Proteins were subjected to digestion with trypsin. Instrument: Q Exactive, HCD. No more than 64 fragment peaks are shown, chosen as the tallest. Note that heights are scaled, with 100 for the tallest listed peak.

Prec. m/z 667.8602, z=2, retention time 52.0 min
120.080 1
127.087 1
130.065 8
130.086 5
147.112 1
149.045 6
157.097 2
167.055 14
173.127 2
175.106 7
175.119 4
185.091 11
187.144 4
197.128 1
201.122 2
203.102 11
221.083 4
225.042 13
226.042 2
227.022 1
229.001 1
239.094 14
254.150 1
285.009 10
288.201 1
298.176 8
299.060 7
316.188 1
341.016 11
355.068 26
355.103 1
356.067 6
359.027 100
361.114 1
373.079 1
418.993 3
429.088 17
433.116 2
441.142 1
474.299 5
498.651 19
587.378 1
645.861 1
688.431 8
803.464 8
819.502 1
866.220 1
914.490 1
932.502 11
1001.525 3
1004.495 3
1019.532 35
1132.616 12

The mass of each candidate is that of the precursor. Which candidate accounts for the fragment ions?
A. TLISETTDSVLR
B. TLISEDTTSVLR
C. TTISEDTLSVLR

Answer: C

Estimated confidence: 0.99
Ions assigned:
a2 175.106
y1 175.119
b2-H2O 185.091
b2 203.102
y2 288.201
b3-H2O 298.176
b3 316.188
y4 474.299
y5 587.378
y6 688.431
y7 803.464
y8-H2O 914.490
y8 932.502
y9-H2O 1001.525
y9 1019.532
y10 1132.616